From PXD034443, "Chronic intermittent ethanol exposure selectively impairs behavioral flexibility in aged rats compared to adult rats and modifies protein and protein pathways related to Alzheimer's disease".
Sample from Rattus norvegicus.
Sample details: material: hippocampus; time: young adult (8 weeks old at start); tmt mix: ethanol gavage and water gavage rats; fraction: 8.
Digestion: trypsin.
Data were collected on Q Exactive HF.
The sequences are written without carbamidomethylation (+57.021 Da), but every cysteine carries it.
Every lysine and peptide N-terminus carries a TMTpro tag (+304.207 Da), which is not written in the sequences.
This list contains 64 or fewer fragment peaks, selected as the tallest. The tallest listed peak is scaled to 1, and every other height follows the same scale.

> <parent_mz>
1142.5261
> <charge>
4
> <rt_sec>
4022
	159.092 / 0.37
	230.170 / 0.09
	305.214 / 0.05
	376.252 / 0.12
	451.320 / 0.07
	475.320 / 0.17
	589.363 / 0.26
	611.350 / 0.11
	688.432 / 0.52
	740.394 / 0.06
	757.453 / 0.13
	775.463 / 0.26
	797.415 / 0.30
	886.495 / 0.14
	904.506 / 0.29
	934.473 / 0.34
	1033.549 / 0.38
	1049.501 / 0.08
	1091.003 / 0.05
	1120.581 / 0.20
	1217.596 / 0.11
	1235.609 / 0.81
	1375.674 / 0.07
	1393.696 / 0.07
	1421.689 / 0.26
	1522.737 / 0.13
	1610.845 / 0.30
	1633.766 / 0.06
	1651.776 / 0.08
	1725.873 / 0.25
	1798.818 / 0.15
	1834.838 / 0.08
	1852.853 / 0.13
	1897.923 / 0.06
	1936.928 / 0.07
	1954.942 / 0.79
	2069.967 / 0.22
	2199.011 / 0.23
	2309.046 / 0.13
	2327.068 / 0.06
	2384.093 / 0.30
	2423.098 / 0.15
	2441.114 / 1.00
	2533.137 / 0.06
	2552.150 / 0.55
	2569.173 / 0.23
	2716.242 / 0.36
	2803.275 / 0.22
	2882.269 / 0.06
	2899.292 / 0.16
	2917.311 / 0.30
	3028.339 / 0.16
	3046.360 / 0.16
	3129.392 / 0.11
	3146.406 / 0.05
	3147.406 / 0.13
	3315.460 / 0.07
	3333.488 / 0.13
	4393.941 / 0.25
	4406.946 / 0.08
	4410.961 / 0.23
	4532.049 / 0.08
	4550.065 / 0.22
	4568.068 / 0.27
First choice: AVNVSEESDWTENSFQGGQEDGGDDKENHGECK (confidence 99%)
Chemical formula: C171[13C]21H291N47[15N]6O73S | Mass error: -4.0 ppm | Share of listed intensity explained: 49% | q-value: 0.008 | Protein's organism: Rattus norvegicus | Neutral mass: 4566.075 Da | Residues the ladder does not order: N13-S14, F15-N28
Peak identities:
* 159.092 = imm W
* 305.214 = cleaved tag
* 376.252 = b_1
* 451.320 = y_1
* 475.320 = b_2
* 589.363 = b_3
* 611.350 = y_2
* 688.432 = b_4
* 740.394 = y_3
* 757.453 = b_5-H2O
* 775.463 = b_5
* 797.415 = y_4
* 886.495 = b_6-H2O
* 904.506 = b_6
* 934.473 = y_5
* 1033.549 = b_7
* 1091.003 = y_14-NH3 2+
* 1120.581 = b_8
* 1217.596 = b_9-H2O
* 1235.609 = b_9
* 1393.696 = a_10
* 1421.689 = b_10
* 1522.737 = b_11
* 1633.766 = b_12-H2O
* 1651.776 = b_12
* 1834.838 = b_14-H2O
* 1852.853 = b_14
* 1936.928 = y_12-NH3
* 2309.046 = y_15-NH3
* 2423.098 = y_17-NH3
* 2899.292 = y_21-NH3
* 3028.339 = y_22-NH3
* 3129.392 = y_23-NH3
* 3146.406 = y_23
* 3147.406 = y_23 isotope
* 3315.460 = y_24-NH3